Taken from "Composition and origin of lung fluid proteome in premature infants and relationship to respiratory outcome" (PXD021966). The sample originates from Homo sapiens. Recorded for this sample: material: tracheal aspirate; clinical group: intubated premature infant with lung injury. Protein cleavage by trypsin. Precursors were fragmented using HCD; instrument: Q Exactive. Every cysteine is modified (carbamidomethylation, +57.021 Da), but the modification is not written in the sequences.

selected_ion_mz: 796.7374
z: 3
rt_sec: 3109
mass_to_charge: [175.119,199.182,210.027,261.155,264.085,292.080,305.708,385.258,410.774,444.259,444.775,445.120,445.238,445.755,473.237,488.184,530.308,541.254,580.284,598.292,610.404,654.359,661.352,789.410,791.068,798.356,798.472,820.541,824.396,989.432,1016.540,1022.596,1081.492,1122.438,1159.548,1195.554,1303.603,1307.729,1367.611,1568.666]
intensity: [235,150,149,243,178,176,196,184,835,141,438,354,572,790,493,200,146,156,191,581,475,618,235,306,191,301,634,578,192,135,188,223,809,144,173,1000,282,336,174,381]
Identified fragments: y1 at 175.119 | y3 at 385.258 | y5 at 610.404 | y5++ at 305.708 | y7 at 820.541 | y7++ at 410.774 | y9 at 1022.596 | y12 at 1307.729 | y12++ at 654.359 | b5 at 598.292 | b7 at 824.396 | b9 at 1081.492 | b9++ at 541.254 | b14 at 1568.666 | b5-H2O at 580.284 | precursor-NH3+++ at 791.068 | int(PGMSD) at 488.184
Best candidate: SRQPEPEQEPGMSDPLPKPLR
Confidence in the match: 90%
Modifications: none
Elemental formula: C102H166N30O34S
Share of listed intensity explained: 46%
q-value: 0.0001
Protein: Pulmonary surfactant-associated protein B (SFTPB, P07988)
Taxon: Homo sapiens
Residues whose order the peaks leave open: S1-E5, P6-E7, Q8-E9, P10-M12, S13-D14, P15-L16, P17-K18, P19-L20